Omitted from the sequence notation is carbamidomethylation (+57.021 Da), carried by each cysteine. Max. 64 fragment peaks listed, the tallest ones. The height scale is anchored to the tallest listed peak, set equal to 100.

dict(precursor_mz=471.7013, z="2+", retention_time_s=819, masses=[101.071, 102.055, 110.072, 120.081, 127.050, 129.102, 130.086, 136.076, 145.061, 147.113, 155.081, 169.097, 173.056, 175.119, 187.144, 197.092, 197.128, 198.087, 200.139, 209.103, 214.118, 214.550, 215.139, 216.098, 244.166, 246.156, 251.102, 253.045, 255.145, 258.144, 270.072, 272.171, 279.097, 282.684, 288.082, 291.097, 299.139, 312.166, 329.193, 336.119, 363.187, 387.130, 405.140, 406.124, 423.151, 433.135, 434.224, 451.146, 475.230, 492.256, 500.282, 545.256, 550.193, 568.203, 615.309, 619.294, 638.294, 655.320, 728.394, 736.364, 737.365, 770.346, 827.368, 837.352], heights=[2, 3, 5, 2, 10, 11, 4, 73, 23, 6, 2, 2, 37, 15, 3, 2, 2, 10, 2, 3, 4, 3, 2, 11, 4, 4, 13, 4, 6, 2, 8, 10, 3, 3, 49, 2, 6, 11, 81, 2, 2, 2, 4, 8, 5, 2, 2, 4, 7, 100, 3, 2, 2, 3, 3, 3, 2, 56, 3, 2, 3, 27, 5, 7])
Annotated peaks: y1 +R 175.119, y2 +P 272.171, y3 +G 329.193, y4 +Y 492.256, y5 +Y 655.320, y6 +D 770.346, y7 +G 827.368, b2 +DG 173.056, b3 +D 288.082, b4 +Y 451.146, y2-NH3 255.145, y3-NH3 312.166, y4-NH3 475.230, y5-NH3 638.294, b3-H2O 270.072, b4-H2O 433.135, a2 145.061, a4 423.151, int. GP 155.081, int. DY-CO 251.102, int. DY 279.097, int. GDY 336.119, immonium Y 136.076
What it could be:
  DGDYYGPR | 0.99
Modified residues: none
Chemical formula: C41H55N11O15
Theoretical neutral mass: 941.3879 Da
Matched intensity: 77%
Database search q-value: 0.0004
Measured neutral mass: 941.388 Da
Residues whose order the peaks leave open: none

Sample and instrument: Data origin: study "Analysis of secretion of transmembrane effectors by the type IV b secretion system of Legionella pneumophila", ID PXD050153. Sample from Legionella pneumophila. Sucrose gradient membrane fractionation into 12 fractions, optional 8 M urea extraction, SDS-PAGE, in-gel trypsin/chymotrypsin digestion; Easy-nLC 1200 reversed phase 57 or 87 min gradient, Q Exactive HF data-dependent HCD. Proteolytic enzyme: trypsin. Fragmentation mode: HCD.